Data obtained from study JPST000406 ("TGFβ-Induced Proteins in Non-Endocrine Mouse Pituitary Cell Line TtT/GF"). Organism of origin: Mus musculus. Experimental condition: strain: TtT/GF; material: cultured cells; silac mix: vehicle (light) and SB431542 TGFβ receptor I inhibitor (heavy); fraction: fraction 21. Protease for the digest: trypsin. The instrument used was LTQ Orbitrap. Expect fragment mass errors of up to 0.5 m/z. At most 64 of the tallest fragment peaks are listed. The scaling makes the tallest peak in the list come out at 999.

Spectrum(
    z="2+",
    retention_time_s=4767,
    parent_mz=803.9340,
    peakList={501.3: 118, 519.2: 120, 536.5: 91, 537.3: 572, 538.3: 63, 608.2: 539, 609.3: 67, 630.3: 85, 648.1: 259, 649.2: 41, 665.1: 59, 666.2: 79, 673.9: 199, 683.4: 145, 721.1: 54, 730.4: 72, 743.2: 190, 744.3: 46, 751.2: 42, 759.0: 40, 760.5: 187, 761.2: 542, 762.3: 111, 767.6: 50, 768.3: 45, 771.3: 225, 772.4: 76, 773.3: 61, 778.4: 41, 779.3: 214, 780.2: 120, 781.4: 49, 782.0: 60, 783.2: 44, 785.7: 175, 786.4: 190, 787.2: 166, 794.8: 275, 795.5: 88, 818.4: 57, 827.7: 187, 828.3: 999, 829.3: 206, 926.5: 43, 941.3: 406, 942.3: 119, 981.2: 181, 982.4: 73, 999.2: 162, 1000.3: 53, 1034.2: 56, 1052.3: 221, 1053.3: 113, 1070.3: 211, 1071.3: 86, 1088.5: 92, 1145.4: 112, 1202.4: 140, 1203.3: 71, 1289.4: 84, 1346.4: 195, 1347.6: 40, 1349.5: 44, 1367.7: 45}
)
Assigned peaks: y5+ 537.3; y6+ 608.2; y7+ 771.3; y8+ 828.3; y9+ 941.3; y10+ 1088.5; y11+ 1145.4; y12+ 1202.4; y13+ 1289.4; y14+ 1346.4; y14++ 673.9; y15++ 730.4; b6+ 519.2; b7+ 666.2; b8+ 779.3; b10+ 999.2; b11+ 1070.3; b14+ 1367.7; b7-H2O+ 648.1; b8-H2O+ 761.2; b9-H2O+ 818.4; b10-H2O+ 981.2; b11-H2O+ 1052.3; b14-H2O+ 1349.5; a8+ 751.2; prec-H2O++ 794.8; y5+ M+1 538.3; y6+ M+1 609.3; b7-H2O+ M+1 649.2; b8-H2O+ M+1 762.3; y7+ M+1 772.4; b8+ M+1 780.2; y8+ M+1 829.3; y9+ M+1 942.3; b10-H2O+ M+1 982.4; b10+ M+1 1000.3; b11-H2O+ M+1 1053.3; b11+ M+1 1071.3; y12+ M+1 1203.3; y14+ M+1 1347.6
First choice: FLGSGGFIGYAPSLSK(+6) (near certain)
Intensity explained: 76%
Backbone bonds with an ion: 12 of 15
Order taken from the database: P12-L14, S15-K16